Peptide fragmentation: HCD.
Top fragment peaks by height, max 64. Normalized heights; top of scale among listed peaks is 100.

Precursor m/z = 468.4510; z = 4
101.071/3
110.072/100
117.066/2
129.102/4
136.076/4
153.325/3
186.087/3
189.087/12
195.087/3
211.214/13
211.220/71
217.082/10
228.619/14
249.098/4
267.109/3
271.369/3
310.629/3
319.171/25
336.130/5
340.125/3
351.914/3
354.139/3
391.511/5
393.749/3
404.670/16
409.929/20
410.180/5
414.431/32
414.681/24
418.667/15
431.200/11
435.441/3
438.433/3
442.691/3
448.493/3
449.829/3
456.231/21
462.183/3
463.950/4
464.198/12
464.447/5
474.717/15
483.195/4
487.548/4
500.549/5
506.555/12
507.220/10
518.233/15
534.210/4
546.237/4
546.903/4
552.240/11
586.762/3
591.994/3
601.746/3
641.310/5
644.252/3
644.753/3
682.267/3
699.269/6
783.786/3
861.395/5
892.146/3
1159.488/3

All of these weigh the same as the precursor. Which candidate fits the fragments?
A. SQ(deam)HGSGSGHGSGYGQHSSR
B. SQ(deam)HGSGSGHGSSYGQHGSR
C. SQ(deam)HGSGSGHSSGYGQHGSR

Answer C: SQ(deam)HGSGSGHSSGYGQHGSR. The counts of b and y ions that match are 10 for A, 16 for B and 20 for C.

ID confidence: secure
Peak assignments:
* 110.072 = immonium H
* 414.431 = y17++++
* 319.171 = y3
* 414.681 = y17++++ M+1
* 456.231 = y4
* 518.233 = y10++
* 474.717 = y9++
* 418.667 = b9++
* 228.619 = y4++
* 464.198 = p-NH3++++
* 506.555 = y16+++
* 189.087 = a2
* 552.240 = y17+++
* 431.200 = y8++
* 217.082 = b2
* 699.269 = b8
* 336.130 = b3-H2O
* 391.511 = y11+++
* 410.180 = internal QHGS
* 861.395 = y8
* 641.310 = y6
* 464.447 = p-NH3++++ M+1
* 463.950 = p-H2O++++
* 487.548 = y15+++
* 136.076 = immonium Y
* 534.210 = b12++
* 267.109 = internal Q(deam)H
* 101.071 = immonium Q
* 462.183 = b10++
* 644.753 = b14++ M+1
* 644.252 = b14++
* 586.762 = y11++
* 186.087 = internal GQ
* 195.087 = internal HG
* 354.139 = b3